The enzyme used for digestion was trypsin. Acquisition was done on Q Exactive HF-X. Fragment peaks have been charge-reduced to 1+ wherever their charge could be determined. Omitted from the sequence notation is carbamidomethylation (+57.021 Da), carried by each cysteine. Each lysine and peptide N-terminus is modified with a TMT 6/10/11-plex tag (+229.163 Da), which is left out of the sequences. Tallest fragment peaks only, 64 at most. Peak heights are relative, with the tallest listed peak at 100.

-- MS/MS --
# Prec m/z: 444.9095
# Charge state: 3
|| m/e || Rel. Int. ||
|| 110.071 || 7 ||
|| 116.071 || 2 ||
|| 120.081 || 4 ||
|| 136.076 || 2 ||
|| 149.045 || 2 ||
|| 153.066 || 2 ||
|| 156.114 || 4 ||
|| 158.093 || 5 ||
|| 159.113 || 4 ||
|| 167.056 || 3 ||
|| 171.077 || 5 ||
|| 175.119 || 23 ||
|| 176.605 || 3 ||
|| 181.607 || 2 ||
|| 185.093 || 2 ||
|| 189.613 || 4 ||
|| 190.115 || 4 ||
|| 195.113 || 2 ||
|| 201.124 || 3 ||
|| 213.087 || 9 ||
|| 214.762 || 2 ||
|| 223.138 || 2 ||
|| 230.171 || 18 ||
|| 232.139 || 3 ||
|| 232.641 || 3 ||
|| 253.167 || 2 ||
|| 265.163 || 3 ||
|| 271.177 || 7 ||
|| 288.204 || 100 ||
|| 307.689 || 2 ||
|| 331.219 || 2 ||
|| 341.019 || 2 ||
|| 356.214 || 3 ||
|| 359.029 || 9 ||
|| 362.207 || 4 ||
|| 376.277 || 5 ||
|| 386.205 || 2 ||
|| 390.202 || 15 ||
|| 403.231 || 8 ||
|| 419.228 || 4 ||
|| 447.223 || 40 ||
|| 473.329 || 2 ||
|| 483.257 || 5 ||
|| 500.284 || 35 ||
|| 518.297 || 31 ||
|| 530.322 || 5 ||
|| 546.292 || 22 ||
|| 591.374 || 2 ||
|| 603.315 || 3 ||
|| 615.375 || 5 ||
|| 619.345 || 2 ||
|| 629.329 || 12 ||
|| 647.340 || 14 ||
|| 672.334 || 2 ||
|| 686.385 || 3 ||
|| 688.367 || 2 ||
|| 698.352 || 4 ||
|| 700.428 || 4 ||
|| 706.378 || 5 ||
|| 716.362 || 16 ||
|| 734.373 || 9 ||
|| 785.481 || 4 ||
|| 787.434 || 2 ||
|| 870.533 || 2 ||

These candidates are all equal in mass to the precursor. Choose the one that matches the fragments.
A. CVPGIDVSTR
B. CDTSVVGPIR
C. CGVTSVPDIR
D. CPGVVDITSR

C
Series b and y, matched ions: 2 for A, 4 for B, 11 for C and 2 for D.

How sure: 99%
Explained peaks:
- 158.093: y(1)-NH3
- 175.119: y(1)
- 185.093: internal PD-CO
- 201.124: internal VT
- 213.087: internal PD
- 230.171: whole tag
- 271.177: y(2)-NH3
- 288.204: y(2)
- 362.207: a(1)
- 386.205: y(3)-NH3
- 390.202: b(1)
- 403.231: y(3)
- 419.228: a(2)
- 447.223: b(2)
- 483.257: y(4)-NH3
- 500.284: y(4)
- 518.297: a(3)
- 546.292: b(3)
- 619.345: a(4)
- 629.329: b(4)-H2O
- 647.340: b(4)
- 686.385: y(6)
- 706.378: a(5)
- 716.362: b(5)-H2O
- 734.373: b(5)
- 787.434: y(7)